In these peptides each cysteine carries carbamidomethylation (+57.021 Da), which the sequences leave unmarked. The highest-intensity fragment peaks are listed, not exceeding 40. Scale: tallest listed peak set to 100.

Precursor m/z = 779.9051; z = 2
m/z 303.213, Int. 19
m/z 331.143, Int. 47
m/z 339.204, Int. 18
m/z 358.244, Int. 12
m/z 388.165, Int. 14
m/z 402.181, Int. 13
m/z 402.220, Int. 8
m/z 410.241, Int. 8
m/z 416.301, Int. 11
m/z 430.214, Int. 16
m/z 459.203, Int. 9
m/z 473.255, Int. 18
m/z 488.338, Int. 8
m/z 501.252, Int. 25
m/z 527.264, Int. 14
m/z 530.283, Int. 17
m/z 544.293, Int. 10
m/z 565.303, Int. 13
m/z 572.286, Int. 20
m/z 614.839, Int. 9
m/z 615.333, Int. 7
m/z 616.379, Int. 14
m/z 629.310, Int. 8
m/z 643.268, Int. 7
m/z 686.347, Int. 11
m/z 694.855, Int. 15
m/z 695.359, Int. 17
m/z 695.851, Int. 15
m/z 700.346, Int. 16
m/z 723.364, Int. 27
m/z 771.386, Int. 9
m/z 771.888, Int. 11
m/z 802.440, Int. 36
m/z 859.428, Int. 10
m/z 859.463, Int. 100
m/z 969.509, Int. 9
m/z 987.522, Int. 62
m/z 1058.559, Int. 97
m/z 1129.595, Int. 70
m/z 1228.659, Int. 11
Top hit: LGCVAAQGGEEAIKR - 0.99
Molecular formula: C64H111N21O22S | Mass error: +1.5 ppm | Intensity explained: 85% | Observed mass: 1557.796 Da | Order taken from the database: G9-E10, E11-A12, K14-R15
Annotated peaks:
m/z 303.213, Int. 19 (y2)
m/z 331.143, Int. 47 (b3)
m/z 339.204, Int. 18 (unassigned)
m/z 358.244, Int. 12 (unassigned)
m/z 388.165, Int. 14 (GCVA internal)
m/z 402.181, Int. 13 (CVAA internal)
m/z 402.220, Int. 8 (a4)
m/z 410.241, Int. 8 (unassigned)
m/z 416.301, Int. 11 (y3)
m/z 430.214, Int. 16 (b4)
m/z 459.203, Int. 9 (unassigned)
m/z 473.255, Int. 18 (a5)
m/z 488.338, Int. 8 (unassigned)
m/z 501.252, Int. 25 (b5)
m/z 527.264, Int. 14 (unassigned)
m/z 530.283, Int. 17 (unassigned)
m/z 544.293, Int. 10 (a6)
m/z 565.303, Int. 13 (y11++)
m/z 572.286, Int. 20 (b6)
m/z 614.839, Int. 9 (y12++)
m/z 615.333, Int. 7 (unassigned)
m/z 616.379, Int. 14 (y5)
m/z 629.310, Int. 8 (unassigned)
m/z 643.268, Int. 7 (unassigned)
m/z 686.347, Int. 11 (y13-NH3++)
m/z 694.855, Int. 15 (y13++)
m/z 695.359, Int. 17 (y13++ isotope)
m/z 695.851, Int. 15 (unassigned)
m/z 700.346, Int. 16 (b7)
m/z 723.364, Int. 27 (y14++)
m/z 771.386, Int. 9 (p-NH3++)
m/z 771.888, Int. 11 (p-NH3++ isotope)
m/z 802.440, Int. 36 (y7)
m/z 859.428, Int. 10 (unassigned)
m/z 859.463, Int. 100 (y8)
m/z 969.509, Int. 9 (y9-H2O)
m/z 987.522, Int. 62 (y9)
m/z 1058.559, Int. 97 (y10)
m/z 1129.595, Int. 70 (y11)
m/z 1228.659, Int. 11 (y12)

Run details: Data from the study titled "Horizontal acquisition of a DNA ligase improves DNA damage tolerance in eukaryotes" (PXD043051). This sample is of Adineta vaga origin. Sample details: material: whole animal soluble protein extract. Cleavage enzyme: trypsin. The mass spectrometer used for acquisition was timsTOF Pro.